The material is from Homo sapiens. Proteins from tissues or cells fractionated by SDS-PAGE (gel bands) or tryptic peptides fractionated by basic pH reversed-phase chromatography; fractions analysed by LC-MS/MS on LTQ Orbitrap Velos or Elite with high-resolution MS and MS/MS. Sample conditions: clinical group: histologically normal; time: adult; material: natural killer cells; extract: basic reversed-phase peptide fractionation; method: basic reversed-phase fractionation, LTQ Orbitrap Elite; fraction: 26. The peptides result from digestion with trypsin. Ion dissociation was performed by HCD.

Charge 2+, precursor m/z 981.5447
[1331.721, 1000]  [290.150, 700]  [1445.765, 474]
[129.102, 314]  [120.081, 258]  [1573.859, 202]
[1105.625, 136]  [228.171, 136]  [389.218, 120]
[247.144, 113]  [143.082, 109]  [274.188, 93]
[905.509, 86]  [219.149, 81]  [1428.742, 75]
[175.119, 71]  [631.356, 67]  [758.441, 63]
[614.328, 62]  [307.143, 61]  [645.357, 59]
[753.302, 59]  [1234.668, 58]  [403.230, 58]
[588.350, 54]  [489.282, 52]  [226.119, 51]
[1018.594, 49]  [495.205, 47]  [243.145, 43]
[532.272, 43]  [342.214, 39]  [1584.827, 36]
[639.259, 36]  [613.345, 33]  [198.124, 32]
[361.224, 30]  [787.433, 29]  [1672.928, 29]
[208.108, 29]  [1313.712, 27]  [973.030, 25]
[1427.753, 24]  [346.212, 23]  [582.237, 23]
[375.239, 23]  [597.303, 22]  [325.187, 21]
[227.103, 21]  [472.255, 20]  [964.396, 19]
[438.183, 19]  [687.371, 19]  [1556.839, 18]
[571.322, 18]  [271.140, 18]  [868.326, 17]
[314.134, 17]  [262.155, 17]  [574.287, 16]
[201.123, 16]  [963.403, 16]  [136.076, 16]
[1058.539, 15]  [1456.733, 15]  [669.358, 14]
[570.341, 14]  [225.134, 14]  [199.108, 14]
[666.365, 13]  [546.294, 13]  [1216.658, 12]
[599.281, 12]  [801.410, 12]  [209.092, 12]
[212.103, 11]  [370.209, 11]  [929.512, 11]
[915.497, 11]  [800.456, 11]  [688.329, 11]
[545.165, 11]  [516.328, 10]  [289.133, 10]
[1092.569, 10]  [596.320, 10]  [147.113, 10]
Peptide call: [+43.0058]-VFVKNPESLFLLEEVR
Probability correct: 99%
Monoisotopic mass: 1961.0622 Da | Mass error: +6.4 ppm | Cleavages seen: 15 of 15 | From protein: Unconventional myosin-If (MYO1F, O00160) | Species: Homo sapiens | Order taken from the database: none
Fragment ions: imm F = 120.081 | b1 = 143.082 | y1 = 175.119 | int PE-CO = 199.108 | int SL = 201.123 | int PE-H2O = 209.092 | int NP = 212.103 | int FV-CO = 219.149 | int PE = 227.103 | int VK = 228.171 | int KN = 243.145 | int FV = 247.144 | a2 = 262.155 | y2 = 274.188 | b2 = 290.150 | int PES = 314.134 | int VKN = 342.214 | a3 = 361.224 | int FVK = 375.239 | b3 = 389.218 | y3 = 403.230 | int FVKN = 489.282 | y4 = 532.272 | int PESLF = 574.287 | b5-H2O = 613.345 | b5-NH3 = 614.328 | b5 = 631.356 | y5 = 645.357 | y11(2+) = 666.365 | int PESLFL = 687.371 | y6 = 758.441 | y13(2+) = 787.433 | y7 = 905.509 | precursor-NH3(2+) = 973.030 | y8 = 1018.594 | y9 = 1105.625 | y10-H2O = 1216.658 | y10 = 1234.668 | y11-H2O = 1313.712 | y11 = 1331.721 | y12-H2O = 1427.753 | y12-NH3 = 1428.742 | y12 = 1445.765 | y13-NH3 = 1556.839 | y13 = 1573.859 | y14 = 1672.928